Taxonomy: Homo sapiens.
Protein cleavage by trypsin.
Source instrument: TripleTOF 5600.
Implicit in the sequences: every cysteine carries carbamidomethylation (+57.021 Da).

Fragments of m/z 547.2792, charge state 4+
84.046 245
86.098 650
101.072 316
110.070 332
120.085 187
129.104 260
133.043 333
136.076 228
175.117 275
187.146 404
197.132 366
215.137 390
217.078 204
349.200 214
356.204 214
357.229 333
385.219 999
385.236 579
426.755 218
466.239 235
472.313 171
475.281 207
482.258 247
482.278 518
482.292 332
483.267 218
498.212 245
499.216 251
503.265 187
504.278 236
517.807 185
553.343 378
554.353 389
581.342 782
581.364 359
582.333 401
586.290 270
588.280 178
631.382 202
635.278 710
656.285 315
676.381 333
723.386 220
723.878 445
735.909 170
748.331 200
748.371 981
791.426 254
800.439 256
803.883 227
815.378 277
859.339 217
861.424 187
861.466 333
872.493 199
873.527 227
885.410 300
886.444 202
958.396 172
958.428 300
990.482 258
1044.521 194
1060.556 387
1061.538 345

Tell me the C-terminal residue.
Arginine [R].

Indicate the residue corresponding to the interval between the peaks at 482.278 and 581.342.
The step is 99.064; valine (V) has residue mass 99.068 and matches it.

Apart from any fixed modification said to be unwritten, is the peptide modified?
No, there is none to report.

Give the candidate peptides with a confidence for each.
  RVEPVCSGLQAQILHCYR | near certain, 99%

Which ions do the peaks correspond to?
84.046 = imm(E-H2O) | 86.098 = imm(L/I) | 101.072 = imm(Q) | 110.070 = imm(H) | 133.043 = imm(C(cam)) | 136.076 = imm(Y) | 175.117 = y1 | 357.229 = a3 | 385.219 = b3 | 482.278 = b4 | 498.212 = y3 | 553.343 = a5 | 581.342 = b5 | 586.290 = y9-NH3²⁺ | 635.278 = y4 | 748.371 = y5 | 861.424 = y6 | 885.410 = b8 | 1060.556 = y8

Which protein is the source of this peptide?
MICOS complex subunit MIC25 (CHCHD6, Q9BRQ6), residues 192 to 209.

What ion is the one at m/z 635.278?
m/z 635.278 is due to y4, that is, the last 4 residues (HCYR), charge 1+.